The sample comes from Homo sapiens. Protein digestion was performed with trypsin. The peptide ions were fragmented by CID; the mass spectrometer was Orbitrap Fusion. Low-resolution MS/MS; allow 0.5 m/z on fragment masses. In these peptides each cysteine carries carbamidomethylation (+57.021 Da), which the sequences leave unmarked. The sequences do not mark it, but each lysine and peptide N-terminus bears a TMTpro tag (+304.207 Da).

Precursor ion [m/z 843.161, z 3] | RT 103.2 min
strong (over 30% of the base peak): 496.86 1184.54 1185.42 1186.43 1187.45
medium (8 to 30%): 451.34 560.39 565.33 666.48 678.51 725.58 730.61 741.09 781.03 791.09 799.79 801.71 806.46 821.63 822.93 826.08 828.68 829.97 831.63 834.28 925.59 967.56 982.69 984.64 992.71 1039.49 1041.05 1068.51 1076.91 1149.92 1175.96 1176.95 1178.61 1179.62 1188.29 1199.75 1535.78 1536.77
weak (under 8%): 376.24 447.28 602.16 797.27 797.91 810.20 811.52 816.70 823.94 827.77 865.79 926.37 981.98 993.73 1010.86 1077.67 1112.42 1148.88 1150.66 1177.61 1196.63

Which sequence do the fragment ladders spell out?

The precursor at m/z 843.161 with charge 3+ has a neutral mass of 2526.461 Da.

Starting from water plus a proton (19.018), the y series reads from the C-terminus:
y1 451.34: +432.32 = K(+304.21)
y2 565.33: +113.99 = N
y3 678.51: +113.18 = L/I
y5 967.56: +289.05 = a gap consistent with C(+57.02) + E
y6 1068.51: +100.95 = T
y7 1196.63: +128.12 = Q
y? 1535.78: +339.15 = a gap of unknown composition
Remainder from the last y ion to MH+: 991.69 = a gap of unknown composition

With a proton (1.007) as the starting point, the b ladder from the N-terminus reads:
b1 376.24: +375.23 = A with the terminal +304.21
b2 447.28: +71.04 = A
b3 560.39: +113.11 = L/I
b4 992.71: +432.32 = K(+304.21)

These singly charged ions give only part of the sequence: AALK[gap 339.15]QT[gap 289.05]LNK. I and L are not distinguished.

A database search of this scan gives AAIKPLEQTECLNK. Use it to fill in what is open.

- PLE: calculated 339.179, observed 339.15
- EC(cam): calculated 289.073, observed 289.05
The peptide's calculated mass is 2526.466 Da.

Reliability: 0.99
Fragment ions:
ion	m/z
y(1) +K	451.34
y(2) +N	565.33
y(3) +L	678.51
y(5) +EC	967.56
y(6) +T	1068.51
y(7) +Q	1196.63
y(10) +PLE	1535.78
y(11)^2 +K	984.64
y(12)^2 +I	1041.05
y(13)^2 +A	1076.91
b(1) +A	376.24
b(2) +A	447.28
b(3) +I	560.39
b(4) +K	992.71
b(4)^2	496.86
b(6)^2 +PL	602.16
b(7)^2 +E	666.48
b(8)^2 +Q	730.61
b(9)^2 +T	781.03
b(11)^2 +EC	925.59
b(12)^2 +L	981.98
b(13)^2 +N	1039.49
b(4) isotope	993.73
y(10) isotope	1536.77